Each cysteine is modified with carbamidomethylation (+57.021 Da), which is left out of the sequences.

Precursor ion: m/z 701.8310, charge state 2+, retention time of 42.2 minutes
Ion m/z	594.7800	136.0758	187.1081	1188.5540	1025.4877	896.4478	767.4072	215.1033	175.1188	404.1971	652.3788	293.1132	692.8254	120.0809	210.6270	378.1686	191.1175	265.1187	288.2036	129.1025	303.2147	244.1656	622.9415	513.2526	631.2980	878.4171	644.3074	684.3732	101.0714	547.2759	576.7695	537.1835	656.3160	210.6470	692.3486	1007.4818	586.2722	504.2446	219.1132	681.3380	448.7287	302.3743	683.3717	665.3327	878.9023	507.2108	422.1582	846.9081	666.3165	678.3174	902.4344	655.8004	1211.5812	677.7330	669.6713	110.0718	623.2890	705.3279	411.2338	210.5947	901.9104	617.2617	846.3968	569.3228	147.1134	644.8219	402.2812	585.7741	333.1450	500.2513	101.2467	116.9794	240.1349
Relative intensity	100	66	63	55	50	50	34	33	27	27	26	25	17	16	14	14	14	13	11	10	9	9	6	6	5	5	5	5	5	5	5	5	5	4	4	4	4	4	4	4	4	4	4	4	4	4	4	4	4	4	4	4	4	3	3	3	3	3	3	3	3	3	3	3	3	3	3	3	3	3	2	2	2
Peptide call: DVYEEDSYVKR
Confidence: 99%
PTMs: none
Precursor mass error: +4.4 ppm
Explained intensity: 72%
Bond coverage: 9 of 10
Precursor neutral mass: 1401.647 Da
Fragment matches: 136.0758 -> imm(Y); 175.1188 -> y1; 187.1081 -> a2; 215.1033 -> b2; 265.1187 -> int YE-CO; 293.1132 -> int YE; 303.2147 -> y2; 378.1686 -> b3; 402.2812 -> y3; 422.1582 -> int YEE; 448.7287 -> y7^2; 504.2446 -> y8-H2O^2; 507.2108 -> b4; 513.2526 -> y8^2; 537.1835 -> int YEED; 585.7741 -> y9-H2O^2; 586.2722 -> y9-NH3^2; 594.7800 -> y9^2; 644.3074 -> y10^2; 652.3788 -> y5; 692.8254 -> prec-H2O^2; 767.4072 -> y6; 896.4478 -> y7; 1007.4818 -> y8-H2O; 1025.4877 -> y8; 1188.5540 -> y9

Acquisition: The sample was obtained from Homo sapiens. Sample conditions: material: cultured breast cancer cells. Digestion enzyme: trypsin. Fragmentation type: HCD.